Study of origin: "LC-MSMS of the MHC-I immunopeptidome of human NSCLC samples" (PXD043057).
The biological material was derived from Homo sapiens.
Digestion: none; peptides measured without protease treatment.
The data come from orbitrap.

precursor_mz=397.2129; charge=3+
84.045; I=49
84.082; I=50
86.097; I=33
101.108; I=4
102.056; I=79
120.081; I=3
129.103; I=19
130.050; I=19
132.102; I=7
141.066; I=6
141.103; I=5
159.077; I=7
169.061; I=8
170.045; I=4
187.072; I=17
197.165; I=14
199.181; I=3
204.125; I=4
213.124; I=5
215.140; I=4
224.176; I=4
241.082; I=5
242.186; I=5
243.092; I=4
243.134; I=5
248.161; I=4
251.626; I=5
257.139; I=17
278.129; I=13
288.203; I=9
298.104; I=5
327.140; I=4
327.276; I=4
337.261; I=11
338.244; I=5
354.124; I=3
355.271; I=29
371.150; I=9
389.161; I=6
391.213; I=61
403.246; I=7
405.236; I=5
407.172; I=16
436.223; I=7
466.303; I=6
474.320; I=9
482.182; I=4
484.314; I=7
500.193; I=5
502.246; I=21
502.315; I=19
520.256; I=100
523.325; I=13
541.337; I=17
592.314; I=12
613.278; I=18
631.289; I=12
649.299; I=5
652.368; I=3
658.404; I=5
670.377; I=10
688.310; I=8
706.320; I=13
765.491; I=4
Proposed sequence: KLLEGEECRL, probability 80%; alternatively KLLEGEECRI, probability 15%
The sequence fits with Ile and with Leu.
Measured neutral mass: 1188.617 Da
Assignments for the first candidate: {"E-18 immonium": 84.045, "K-17 immonium": 84.082, "L/I immonium": 86.097, "a1": 101.108, "E immonium": 102.056, "y1": 132.102, "int EG-28": 159.077, "int EG-18": 169.061, "int EG": 187.072, "int LE-28": 215.140, "b2-18": 224.176, "b2": 242.186, "int LE": 243.134, "y4-18^2": 251.626, "y2": 288.203, "a3": 327.276, "b3-18": 337.261, "b3-17": 338.244, "b3": 355.271, "int ECR-18": 371.150, "int ECR": 389.161, "y3": 391.213, "b4-18": 466.303, "b4": 484.314, "y4-18": 502.246, "y4": 520.256, "b5-18": 523.325, "b5": 541.337, "y5-18": 631.289, "y5": 649.299, "b6-18": 652.368, "b6": 670.377, "y6-18": 688.310, "y6": 706.320}